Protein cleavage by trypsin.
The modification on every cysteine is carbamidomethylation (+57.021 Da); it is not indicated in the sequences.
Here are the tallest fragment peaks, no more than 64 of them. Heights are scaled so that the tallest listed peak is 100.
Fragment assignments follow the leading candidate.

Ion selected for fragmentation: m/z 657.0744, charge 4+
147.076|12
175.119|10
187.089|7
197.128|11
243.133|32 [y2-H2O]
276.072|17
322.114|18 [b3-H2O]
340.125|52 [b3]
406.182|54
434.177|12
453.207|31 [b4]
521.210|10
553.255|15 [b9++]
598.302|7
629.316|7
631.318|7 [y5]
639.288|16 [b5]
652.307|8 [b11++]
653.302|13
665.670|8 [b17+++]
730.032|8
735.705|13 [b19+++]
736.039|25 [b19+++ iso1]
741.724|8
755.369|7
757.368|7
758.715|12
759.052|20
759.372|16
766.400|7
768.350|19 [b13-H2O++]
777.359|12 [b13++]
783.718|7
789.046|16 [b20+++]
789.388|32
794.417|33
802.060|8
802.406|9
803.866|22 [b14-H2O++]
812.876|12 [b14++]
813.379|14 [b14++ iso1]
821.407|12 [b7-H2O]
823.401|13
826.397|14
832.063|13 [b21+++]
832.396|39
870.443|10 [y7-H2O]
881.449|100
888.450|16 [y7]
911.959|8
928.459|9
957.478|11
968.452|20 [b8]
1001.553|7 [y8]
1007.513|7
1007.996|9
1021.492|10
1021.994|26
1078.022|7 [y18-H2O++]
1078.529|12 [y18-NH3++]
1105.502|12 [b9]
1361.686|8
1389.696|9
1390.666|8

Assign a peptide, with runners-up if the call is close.
DSHIWSIEHPTYSALTRPLCEL (almost certain, 99%)

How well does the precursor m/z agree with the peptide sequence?
Calculation gives m/z 657.0746, hence an error of -0.3 ppm.

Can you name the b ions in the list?
b3, b4, b5, b8, b9, b11, b13, b14, b17, b19, b20 and b21.

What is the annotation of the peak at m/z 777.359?
Ion b13++ is the peak at m/z 777.359: the first 13 residues (DSHIWSIEHPTYS), charge 2+.